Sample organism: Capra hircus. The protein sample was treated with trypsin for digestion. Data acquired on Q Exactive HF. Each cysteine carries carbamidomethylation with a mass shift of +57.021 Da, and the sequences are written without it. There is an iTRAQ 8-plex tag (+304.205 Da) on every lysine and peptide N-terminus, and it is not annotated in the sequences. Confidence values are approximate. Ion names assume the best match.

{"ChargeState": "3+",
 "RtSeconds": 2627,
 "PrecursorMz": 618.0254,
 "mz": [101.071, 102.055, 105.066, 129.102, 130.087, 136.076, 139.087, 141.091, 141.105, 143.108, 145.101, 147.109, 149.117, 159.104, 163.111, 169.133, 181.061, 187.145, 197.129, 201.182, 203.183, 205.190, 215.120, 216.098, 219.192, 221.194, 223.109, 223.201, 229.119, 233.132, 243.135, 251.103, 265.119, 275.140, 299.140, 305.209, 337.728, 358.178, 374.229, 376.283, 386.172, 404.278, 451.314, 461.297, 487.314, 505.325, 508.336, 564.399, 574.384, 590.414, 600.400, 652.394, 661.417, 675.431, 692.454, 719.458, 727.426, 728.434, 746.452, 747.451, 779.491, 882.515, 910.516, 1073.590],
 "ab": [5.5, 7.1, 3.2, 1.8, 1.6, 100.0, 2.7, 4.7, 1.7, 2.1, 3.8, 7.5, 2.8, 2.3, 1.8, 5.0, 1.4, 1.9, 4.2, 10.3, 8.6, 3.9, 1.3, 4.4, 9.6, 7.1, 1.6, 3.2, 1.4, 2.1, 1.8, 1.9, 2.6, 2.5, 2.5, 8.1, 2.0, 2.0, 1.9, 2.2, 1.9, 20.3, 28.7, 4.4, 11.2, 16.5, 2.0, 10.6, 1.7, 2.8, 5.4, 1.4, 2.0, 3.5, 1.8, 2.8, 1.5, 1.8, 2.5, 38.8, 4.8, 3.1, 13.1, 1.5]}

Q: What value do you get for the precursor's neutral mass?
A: (m/z − 1.00728) × 3 = 1851.054 Da.

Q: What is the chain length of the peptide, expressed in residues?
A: It contains 10 residues.

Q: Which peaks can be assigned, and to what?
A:
m/z 101.071: immonium Q
m/z 102.055: immonium E
m/z 136.076: immonium Y
m/z 216.098: internal SQ
m/z 243.135: internal IE
m/z 251.103: internal YS
m/z 305.209: tag ion
m/z 376.283: a1
m/z 404.278: b1
m/z 451.314: y1
m/z 487.314: b2-H2O
m/z 505.325: b2
m/z 564.399: y2
m/z 590.414: a3
m/z 600.400: b3-H2O
m/z 675.431: y3-NH3
m/z 692.454: y3
m/z 719.458: a4
m/z 747.451: b4
m/z 779.491: y4
m/z 882.515: a5
m/z 910.516: b5
m/z 1073.590: b6

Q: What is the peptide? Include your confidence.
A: {"VTIEYYSQLK": "99%"}

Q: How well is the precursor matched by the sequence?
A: The error is -3.2 ppm, given a calculated m/z of 618.0274.

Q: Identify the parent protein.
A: 4-trimethylaminobutyraldehyde dehydrogenase (ALDH9A1, A0A8C2QRR7), residues 498 to 507.